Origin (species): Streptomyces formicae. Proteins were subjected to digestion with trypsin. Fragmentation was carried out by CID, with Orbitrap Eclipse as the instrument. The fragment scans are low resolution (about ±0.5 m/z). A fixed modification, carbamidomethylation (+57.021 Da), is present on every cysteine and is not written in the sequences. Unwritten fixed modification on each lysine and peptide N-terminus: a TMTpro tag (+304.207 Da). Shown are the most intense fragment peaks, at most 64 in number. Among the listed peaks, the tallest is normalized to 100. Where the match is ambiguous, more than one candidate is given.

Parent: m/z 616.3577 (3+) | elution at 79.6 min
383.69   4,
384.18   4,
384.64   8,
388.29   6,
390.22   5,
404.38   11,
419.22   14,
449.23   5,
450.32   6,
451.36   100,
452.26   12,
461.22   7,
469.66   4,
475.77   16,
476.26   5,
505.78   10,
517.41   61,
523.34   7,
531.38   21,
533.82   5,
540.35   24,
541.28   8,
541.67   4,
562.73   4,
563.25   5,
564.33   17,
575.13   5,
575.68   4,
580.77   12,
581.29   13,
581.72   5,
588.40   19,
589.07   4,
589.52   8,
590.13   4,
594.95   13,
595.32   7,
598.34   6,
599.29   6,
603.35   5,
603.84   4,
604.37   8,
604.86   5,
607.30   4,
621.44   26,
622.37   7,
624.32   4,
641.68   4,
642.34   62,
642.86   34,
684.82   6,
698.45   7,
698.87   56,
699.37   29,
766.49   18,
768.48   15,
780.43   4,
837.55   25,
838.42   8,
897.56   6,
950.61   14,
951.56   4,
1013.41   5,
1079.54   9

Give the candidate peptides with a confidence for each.
FASGVALEM(ox)GLK
Confidence in the match: almost certain, 99%

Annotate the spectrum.
y1 = 451.36, y2 = 564.33, y3 = 621.44, y4 = 768.48, y5 = 897.56, y6++ = 505.78, y11++ = 698.45, b2 = 523.34, b5 = 766.49, b6 = 837.55, b6++ = 419.22, b7 = 950.61, b7++ = 475.77, b8 = 1079.54, b8++ = 540.35, b10++ = 642.34, b11++ = 699.37, y3-NH3 = 604.37, b8-H2O++ = 531.38, y3 13C = 622.37, b6 13C = 838.42, b7 13C = 951.56

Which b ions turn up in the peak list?
b2, b5, b6, b7, b8, b10 and b11.

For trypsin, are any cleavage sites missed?
None.

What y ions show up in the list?
y1, y2, y3, y4, y5, y6 and y11.